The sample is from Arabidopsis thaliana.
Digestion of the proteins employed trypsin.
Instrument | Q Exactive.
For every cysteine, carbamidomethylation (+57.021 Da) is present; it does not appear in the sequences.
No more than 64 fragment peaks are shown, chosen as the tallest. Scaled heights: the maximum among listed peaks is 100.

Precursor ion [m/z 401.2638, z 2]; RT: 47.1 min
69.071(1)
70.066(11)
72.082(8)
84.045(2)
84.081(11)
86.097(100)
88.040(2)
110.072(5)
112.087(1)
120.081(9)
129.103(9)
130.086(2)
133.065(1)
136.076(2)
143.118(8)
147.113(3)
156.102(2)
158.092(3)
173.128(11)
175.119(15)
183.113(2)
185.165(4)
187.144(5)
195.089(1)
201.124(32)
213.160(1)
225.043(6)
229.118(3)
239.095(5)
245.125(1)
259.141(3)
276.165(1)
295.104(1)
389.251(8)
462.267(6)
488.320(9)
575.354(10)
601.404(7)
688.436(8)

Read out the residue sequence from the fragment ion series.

Precursor m/z 401.2638 at 2+ works out to 800.513 Da neutral mass.

Take water plus a proton (19.018) as the start and read the y series from the C-terminus:
y1 175.119: +156.101 = R
y2 276.165: +101.046 = T
y3 389.251: +113.086 = L/I
y4 488.320: +99.069 = V
y5 601.404: +113.084 = L/I
y6 688.436: +87.032 = S
From the final y ion to the full peptide (MH+): 113.08 = L/I

Peptide: LSLVITR | calculated mass: 800.512 Da. The mass differences alone cannot distinguish L from I.

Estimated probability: 0.99
Assigned peaks: 175.119 y1, 276.165 y2, 389.251 y3, 488.320 y4, 601.404 y5, 688.436 y6, 201.124 b2, 158.092 y1-NH3, 259.141 y2-NH3, 183.113 b2-H2O, 173.128 a2, 185.165 internal-LV-CO, 213.160 internal-LV, 72.082 imm. V, 86.097 imm. L/I, 112.087 imm. R-NH3